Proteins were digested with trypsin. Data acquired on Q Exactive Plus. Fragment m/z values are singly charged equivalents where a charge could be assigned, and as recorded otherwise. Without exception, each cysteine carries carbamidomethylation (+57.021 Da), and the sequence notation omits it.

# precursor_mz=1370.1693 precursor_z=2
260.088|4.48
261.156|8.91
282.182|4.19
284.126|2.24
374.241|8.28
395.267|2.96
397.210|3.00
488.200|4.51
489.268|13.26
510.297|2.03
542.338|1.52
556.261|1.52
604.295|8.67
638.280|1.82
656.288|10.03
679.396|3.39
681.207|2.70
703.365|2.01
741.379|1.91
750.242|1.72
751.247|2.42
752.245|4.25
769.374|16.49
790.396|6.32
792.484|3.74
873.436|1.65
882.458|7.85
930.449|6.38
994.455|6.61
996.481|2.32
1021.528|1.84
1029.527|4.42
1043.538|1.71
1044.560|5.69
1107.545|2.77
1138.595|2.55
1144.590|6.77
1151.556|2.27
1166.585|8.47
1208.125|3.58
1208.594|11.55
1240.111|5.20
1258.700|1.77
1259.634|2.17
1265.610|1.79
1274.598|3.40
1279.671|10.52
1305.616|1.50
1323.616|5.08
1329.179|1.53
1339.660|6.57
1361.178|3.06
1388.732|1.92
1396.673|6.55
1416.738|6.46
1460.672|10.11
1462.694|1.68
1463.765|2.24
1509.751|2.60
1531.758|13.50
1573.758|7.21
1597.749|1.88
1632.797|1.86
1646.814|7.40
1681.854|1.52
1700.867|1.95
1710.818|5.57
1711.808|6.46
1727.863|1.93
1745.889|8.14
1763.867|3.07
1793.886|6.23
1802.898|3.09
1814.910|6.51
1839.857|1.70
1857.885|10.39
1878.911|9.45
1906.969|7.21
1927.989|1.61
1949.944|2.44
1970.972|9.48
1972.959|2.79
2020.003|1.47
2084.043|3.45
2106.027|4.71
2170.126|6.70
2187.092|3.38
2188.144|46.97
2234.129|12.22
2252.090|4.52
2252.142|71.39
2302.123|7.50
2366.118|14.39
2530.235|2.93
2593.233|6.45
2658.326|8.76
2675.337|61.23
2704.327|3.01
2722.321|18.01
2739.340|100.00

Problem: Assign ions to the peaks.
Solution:
* 2739.34 = precursor
* 2252.14 = y20
* 2188.14 = y20-CH4SO
* 769.37 = b8
* 2366.12 = b22
* 1531.76 = b14
* 489.27 = y4
* 2234.13 = y20-H2O
* 1208.59 = y11
* 1279.67 = b12
* 1857.89 = y16
* 1460.67 = y13
* 656.29 = b7
* 1970.97 = y17
* 261.16 = y2
* 604.30 = y5
* 1166.59 = b11
* 374.24 = y3
* 1745.89 = b16
* 882.46 = b9
* 1646.81 = y15-CH4SO
* 1573.76 = y14
* 1906.97 = y17-CH4SO
* 1144.59 = y11-CH4SO
* 994.46 = y9
* 1396.67 = y13-CH4SO
* 1711.81 = y15 M+1
* 1416.74 = b13
* 2593.23 = b24
* 930.45 = y9-CH4SO
* 790.40 = y7
* 1793.89 = y16-CH4SO
* 1710.82 = y15
* 1323.62 = y12
* 488.20 = b5
* 260.09 = b3
* 1029.53 = b10
* 282.18 = PAI internal
* 2084.04 = y18
* 679.40 = PAIIFH internal
* 1802.90 = b17
* 1361.18 = precursor-H2O++
* 397.21 = IDPA internal
* 395.27 = PAII internal
* 1107.55 = y10
* 1509.75 = y14-CH4SO
* 1138.60 = a11
* 1949.94 = b18
* 284.13 = DPA internal
* 703.37 = y6
* 1388.73 = a13
* 741.38 = a8
* 1632.80 = b15
* 638.28 = b7-H2O
* 1043.54 = y10-CH4SO
* 873.44 = y8-CH4SO
* 542.34 = PAIIF internal

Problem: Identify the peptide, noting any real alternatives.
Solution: SGDIDPAIIFHLHDTLGM[Oxidation]SVDDINK
Probability: 99%

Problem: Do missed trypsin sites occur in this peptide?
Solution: The peptide contains none.